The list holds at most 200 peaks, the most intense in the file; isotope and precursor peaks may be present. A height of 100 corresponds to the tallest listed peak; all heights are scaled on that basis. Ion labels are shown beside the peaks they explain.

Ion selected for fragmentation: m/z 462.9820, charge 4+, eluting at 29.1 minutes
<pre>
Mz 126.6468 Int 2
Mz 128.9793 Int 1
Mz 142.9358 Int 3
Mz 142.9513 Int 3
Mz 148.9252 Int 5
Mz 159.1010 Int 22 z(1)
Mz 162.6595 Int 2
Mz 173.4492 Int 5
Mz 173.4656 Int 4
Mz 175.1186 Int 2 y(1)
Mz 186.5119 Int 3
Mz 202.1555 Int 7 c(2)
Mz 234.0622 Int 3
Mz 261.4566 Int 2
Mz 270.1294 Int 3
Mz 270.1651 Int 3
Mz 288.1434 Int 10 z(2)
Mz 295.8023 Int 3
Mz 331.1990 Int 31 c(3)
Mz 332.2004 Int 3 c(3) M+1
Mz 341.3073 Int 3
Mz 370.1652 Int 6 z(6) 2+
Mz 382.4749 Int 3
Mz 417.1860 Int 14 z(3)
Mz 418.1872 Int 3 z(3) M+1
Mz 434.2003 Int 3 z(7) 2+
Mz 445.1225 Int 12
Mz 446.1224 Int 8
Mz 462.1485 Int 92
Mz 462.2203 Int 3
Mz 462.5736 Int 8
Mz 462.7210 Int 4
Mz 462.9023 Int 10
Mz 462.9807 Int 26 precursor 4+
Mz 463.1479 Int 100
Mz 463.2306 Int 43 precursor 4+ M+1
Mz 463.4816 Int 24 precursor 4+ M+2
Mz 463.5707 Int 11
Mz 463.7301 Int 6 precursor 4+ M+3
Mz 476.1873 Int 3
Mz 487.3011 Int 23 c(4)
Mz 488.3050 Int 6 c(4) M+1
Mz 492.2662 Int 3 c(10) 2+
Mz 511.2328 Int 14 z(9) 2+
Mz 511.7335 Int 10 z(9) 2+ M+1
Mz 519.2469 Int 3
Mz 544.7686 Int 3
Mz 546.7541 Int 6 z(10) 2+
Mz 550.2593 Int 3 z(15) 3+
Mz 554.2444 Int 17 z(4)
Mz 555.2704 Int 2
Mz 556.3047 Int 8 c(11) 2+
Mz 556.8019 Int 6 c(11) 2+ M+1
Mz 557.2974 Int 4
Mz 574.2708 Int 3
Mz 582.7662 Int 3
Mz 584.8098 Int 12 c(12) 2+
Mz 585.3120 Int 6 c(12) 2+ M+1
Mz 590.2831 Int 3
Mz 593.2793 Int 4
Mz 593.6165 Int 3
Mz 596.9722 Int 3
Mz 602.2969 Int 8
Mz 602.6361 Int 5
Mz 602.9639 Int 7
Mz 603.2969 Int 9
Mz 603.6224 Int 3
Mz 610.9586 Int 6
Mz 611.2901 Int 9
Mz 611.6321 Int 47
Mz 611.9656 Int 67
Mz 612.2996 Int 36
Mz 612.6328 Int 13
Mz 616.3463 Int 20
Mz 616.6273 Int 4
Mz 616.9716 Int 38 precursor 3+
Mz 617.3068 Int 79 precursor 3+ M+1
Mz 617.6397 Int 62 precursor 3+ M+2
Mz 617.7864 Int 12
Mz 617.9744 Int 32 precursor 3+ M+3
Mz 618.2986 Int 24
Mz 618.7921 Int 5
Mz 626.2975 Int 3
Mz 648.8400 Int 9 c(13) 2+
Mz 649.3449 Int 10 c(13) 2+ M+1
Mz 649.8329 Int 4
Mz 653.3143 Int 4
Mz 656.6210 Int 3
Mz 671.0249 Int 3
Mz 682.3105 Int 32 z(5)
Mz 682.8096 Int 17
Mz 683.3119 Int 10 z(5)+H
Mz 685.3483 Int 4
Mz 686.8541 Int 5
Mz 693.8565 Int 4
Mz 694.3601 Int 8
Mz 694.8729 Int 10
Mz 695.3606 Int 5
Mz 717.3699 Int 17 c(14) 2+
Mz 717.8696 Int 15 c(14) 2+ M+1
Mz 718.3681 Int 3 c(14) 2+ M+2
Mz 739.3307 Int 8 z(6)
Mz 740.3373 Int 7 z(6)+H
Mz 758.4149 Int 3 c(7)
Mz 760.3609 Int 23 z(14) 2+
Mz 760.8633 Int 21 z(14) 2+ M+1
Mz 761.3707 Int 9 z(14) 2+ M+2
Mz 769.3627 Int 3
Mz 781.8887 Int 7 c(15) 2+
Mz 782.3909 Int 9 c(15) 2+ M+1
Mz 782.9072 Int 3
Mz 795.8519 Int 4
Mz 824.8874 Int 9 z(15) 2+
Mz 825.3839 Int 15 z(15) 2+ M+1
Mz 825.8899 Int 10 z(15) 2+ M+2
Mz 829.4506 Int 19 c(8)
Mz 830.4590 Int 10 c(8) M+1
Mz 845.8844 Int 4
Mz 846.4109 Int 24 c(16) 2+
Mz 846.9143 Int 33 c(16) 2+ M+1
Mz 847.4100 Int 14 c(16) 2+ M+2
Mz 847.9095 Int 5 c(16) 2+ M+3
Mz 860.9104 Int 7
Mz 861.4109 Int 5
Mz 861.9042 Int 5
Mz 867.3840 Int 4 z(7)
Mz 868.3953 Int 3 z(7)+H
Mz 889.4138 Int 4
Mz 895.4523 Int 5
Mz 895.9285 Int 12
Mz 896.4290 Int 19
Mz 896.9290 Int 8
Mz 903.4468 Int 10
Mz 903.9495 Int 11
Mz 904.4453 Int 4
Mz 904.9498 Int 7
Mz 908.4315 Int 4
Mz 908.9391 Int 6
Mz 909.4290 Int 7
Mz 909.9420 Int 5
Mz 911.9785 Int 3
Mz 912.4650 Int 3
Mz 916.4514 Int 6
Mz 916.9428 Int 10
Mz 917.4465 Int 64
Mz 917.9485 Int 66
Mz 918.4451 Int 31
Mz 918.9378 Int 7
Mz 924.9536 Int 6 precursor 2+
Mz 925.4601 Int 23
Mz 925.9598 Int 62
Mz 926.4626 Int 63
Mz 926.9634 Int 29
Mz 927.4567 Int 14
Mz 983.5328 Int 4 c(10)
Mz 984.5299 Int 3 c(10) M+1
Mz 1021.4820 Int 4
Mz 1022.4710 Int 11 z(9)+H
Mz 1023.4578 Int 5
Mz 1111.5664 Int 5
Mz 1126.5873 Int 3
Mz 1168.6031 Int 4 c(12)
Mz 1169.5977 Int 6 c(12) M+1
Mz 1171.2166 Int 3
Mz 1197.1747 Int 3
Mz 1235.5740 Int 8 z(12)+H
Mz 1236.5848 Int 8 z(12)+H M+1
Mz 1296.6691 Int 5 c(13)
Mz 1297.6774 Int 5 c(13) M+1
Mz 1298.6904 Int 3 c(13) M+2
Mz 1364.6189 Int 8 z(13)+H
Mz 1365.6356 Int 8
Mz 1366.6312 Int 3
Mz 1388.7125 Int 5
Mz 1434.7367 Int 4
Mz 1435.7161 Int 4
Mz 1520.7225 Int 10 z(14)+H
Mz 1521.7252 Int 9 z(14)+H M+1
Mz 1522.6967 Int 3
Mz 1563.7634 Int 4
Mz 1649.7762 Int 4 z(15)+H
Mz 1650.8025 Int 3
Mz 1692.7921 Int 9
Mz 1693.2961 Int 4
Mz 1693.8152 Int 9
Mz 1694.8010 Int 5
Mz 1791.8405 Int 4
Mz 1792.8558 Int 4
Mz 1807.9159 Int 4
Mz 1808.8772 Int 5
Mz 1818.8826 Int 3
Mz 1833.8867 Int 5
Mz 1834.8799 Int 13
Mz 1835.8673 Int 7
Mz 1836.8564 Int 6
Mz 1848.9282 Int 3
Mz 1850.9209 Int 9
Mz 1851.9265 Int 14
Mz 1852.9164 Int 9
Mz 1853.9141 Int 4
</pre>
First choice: LAEREAAAGPQGQHEER
Confidence: 0.99
PTMs: none
Calculated mass: 1847.8874 Da
Matched intensity: 41%
Cleavages seen: 12 of 16
From protein: Microtubule-associated protein 1S (Map1s, Q8C052)
Residues: 302-318
Taxon: Mus musculus
Observed mass: 1847.899 Da
Order not shown by the fragments: L1-A2, E5-A7, G9-P10

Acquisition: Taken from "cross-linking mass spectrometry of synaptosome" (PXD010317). Sample from Mus musculus. Synaptosomes/microsomes isolated by sucrose-gradient centrifugation, cross-linked with 1 mM DSSO, reduced, alkylated, Lys-C/trypsin digested, SCX fractionated; C18 reversed-phase LC on Orbitrap with CID-MS2-MS3-ETD-MS2 acquisition. The sample: run type: fraction series; strain: C57BL/6; material: cerebellum; extract: synaptosome fraction; treatment: DSSO cross-linking; fraction: SCX fraction 19. Peptides were produced with trypsin as the protease. For these measurements the instrument was LTQ Orbitrap Elite and fragmentation was done by ETD.